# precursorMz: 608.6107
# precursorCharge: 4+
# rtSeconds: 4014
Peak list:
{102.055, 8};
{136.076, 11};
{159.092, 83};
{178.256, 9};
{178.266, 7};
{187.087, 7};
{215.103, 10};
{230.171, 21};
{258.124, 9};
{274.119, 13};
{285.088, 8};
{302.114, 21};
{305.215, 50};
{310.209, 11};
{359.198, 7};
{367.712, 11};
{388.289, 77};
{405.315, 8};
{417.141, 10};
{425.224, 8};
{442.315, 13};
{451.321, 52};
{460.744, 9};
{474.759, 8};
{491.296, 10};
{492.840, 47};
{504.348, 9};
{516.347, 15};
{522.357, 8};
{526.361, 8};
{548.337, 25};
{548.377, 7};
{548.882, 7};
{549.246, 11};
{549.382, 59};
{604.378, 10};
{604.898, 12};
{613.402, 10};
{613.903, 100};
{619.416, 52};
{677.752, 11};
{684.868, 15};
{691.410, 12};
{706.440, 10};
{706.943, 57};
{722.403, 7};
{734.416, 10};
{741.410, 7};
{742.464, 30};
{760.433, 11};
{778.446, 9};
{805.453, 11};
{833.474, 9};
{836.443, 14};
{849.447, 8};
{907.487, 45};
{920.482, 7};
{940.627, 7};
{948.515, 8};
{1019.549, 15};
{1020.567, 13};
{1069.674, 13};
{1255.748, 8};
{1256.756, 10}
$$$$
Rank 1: VDWDK(tmtpro)AWEITK(tmtpro)K(tmtpro) [99%]
Precursor mass error: +1.8 ppm | Backbone bonds with an ion: 9 of 11 | Protein match: Glycogen phosphorylase, brain form (Pygb, Q8CI94) | Order taken from the database: V1-D2, D4-K5
Marked peaks: 102.055 Imm-E | 159.092 Imm-W | 215.103 b2 | 258.124 internal-AW | 274.119 internal-DW-CO | 302.114 internal-DW | 305.215 intact tag | 417.141 internal-DWD | 442.315 y2 2+ | 451.321 y1 | 474.759 b5 2+ | 492.840 y3 2+ | 504.348 internal-K(tmtpro)A | 548.337 internal-DK(tmtpro) | 549.382 y4 2+ | 604.898 y5-H2O 2+ | 613.903 y5 2+ | 677.752 y9 3+ | 706.943 y6 2+ | 734.416 internal-WDK(tmtpro) | 742.464 y7 2+ | 805.453 internal-WDK(tmtpro)A | 849.447 internal-DWDK(tmtpro) | 948.515 b5 | 1019.549 b6

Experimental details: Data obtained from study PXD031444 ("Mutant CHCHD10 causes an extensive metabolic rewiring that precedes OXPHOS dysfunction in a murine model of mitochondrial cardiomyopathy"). The sample under study is from Mus musculus. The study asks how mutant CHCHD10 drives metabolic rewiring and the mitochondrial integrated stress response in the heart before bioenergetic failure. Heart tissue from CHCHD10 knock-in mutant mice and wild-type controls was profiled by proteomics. Enzyme: trypsin. Acquisition details: instrument Orbitrap Fusion Lumos, fragmentation HCD.